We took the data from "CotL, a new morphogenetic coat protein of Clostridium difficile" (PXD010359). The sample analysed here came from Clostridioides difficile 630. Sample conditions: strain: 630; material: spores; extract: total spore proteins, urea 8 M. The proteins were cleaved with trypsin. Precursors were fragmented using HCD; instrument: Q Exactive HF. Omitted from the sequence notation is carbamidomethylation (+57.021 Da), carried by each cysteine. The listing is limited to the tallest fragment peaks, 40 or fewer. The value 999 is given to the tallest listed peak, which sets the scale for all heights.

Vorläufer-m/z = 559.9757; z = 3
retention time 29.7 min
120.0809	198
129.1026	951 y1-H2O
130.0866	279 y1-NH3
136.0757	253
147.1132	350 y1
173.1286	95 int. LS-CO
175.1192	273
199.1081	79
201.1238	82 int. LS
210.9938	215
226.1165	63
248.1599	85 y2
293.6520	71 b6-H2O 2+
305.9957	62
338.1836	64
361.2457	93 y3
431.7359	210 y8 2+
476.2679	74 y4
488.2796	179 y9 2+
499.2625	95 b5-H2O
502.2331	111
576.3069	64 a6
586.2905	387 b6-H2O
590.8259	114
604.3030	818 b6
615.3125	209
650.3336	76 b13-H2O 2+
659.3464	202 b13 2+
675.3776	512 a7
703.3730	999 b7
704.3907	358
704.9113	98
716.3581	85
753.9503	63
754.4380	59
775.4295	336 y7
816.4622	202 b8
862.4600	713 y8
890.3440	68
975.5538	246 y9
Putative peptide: RSSVSSVLSGNKDITK
Conf.: 99%
PTMs: none; Molecular formula: C69H124N22O26; Intensity explained: 75%; Backbone bonds with an ion: 8 of 15; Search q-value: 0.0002; Source protein: Glutamate carboxypeptidase (CD630_03050, Q18D45); Location: 340-355; Neutral mass: 1676.905 Da